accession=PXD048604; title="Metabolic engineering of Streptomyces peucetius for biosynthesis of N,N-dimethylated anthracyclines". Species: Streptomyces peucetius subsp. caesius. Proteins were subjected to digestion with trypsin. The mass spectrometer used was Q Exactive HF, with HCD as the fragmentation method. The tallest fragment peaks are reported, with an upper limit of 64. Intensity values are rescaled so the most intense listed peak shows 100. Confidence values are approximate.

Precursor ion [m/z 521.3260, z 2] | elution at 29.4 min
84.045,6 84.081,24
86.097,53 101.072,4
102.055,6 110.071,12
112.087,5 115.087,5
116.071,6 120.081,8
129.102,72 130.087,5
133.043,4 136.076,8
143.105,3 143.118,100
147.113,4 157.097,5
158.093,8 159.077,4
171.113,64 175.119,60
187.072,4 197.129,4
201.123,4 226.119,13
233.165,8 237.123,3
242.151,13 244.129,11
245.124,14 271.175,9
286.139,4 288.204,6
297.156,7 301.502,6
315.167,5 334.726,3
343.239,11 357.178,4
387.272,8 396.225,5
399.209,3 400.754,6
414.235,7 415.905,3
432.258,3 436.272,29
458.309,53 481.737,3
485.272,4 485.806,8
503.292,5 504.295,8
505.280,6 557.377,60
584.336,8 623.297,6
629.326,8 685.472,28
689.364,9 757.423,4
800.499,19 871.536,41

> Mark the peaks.
y1 (175.119); y2 (288.204); y3 (387.272); y4 (458.309); y5 (557.377); y6 (685.472); y6²⁺ (343.239); y7 (800.499); y7²⁺ (400.754); y8 (871.536); y8²⁺ (436.272); y9²⁺ (485.806); b2 (171.113); b3 (242.151); b4 (357.178); b5 (485.272); b6 (584.336); y1-NH3 (158.093); y2-NH3 (271.175); y6-NH3²⁺ (334.726); a2 (143.118); AD-CO internal (159.077); AD internal (187.072); DK internal (244.129); VAD internal (286.139); ADK internal (315.167); VADK internal (414.235); immonium K-NH3 (84.081); immonium L/I (86.097); immonium R-NH3 (112.087)

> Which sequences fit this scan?
AVADKVAVLR - 99%

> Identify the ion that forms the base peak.
m/z 143.118 is assigned as a2, that is, the first 2 residues (AV), charge 1+, minus CO.

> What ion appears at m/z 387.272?
The ion y3 gives the peak at m/z 387.272; it corresponds to the last 3 residues (VLR), charge 1+.

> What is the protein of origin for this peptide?
ATP-binding cassette domain-containing protein (OGH68_29065, A0ABY6IG06), residues 211 to 220.